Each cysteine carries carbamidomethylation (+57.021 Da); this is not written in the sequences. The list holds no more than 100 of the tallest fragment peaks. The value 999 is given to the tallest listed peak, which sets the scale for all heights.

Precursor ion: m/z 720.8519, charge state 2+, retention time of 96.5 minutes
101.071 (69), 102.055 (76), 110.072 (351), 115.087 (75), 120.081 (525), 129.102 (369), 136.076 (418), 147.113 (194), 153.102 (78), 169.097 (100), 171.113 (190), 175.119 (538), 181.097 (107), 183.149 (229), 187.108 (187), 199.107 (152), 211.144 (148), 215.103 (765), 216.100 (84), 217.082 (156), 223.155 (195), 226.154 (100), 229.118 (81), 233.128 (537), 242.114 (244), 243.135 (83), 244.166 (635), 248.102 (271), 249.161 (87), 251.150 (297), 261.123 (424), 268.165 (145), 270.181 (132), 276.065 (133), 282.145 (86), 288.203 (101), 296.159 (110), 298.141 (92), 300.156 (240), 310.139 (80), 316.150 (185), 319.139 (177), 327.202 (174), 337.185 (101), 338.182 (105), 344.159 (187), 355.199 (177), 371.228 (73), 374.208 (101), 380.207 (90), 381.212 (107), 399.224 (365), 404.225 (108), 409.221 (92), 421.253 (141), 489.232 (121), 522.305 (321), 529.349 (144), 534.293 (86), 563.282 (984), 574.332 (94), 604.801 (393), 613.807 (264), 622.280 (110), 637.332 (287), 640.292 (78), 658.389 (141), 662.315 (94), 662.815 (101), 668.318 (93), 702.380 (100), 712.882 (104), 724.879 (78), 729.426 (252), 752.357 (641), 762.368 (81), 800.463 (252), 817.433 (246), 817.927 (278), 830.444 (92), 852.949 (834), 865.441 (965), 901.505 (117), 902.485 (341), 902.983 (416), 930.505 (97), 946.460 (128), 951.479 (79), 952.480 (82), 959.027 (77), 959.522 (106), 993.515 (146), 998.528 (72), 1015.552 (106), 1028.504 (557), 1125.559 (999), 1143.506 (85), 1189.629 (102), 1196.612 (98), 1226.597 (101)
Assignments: 175.119 y1 +R, 338.182 y2 +Y, 409.221 y3 +A, 522.305 y4 +L, 637.332 y5 +D, 752.357 y6 +D, 865.441 y7 +L, 1028.504 y8 +Y, 1125.559 y9 +P, 563.282 y9^2, 1226.597 y10 +T, 613.807 y10^2, 215.103 b2 +VD, 316.150 b3 +T, 604.801 y10-H2O^2, 662.315 y11-H2O^2, 298.141 b3-H2O, 187.108 a2, 300.156 int DLA, 374.208 int PYL, 489.232 int PYLD, 136.076 imm. Y, 662.815 y11-H2O^2 13C
Potential peptides:
1) VDTPYLDDLAYR (confident)
Modifications: none
Chemical formula: C65H97N15O22
Calculated mass: 1439.6933 Da
Share of listed intensity explained: 39%
Bond coverage: 10 of 11
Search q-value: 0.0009
Termini: one end was not made by the enzyme
Order not shown by the fragments: V1-D2

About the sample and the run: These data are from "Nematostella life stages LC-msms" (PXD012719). The analysed material came from Nematostella vectensis. Digest: trypsin. The fragmentation method was HCD, and the measurements were made on Q Exactive.